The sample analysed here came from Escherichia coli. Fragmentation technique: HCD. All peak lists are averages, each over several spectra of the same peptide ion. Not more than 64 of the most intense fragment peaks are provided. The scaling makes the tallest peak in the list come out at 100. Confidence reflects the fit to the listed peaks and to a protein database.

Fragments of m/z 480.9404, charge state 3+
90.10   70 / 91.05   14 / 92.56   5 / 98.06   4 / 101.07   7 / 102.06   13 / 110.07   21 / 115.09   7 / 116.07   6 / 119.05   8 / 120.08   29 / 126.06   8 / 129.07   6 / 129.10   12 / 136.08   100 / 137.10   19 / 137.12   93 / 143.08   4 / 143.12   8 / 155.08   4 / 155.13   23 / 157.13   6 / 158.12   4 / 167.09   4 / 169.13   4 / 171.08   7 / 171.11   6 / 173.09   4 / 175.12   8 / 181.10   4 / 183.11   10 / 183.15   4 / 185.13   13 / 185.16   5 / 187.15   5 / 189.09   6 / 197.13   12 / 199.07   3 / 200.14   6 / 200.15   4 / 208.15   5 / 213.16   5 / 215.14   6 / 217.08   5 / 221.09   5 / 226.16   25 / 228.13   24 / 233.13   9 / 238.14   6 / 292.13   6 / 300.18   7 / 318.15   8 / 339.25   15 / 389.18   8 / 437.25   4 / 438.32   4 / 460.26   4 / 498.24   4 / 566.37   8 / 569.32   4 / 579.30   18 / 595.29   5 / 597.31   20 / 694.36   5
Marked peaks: y(1) 155.13, y(2) 226.16, y(3) 339.25, y(4) 438.32, y(6) 566.37, b(2) 217.08, y(1)-H2O 137.12, y(2)-H2O 208.15, b(2)-H2O 199.07, b(4)-H2O 498.24, b(5)-H2O 597.31, b(6)-H2O 694.36, a(1) 102.06, a(2) 189.09, int(GAV) 228.13, int(YGA) 292.13, int(PYG) 318.15, int(PYGA) 389.18, imm(Y) 136.08
Match: ESYK[+8.0142]VPYGAVLAK[+8.0142]
Reliability: 0.99
Formula: C55[13C]12H105N11[15N]4O19
Calculated monoisotopic mass: 1439.7995 Da
Cleavages seen: 6 of 12
Order taken from the database: E1-S2, Y3-Y7, G8-A9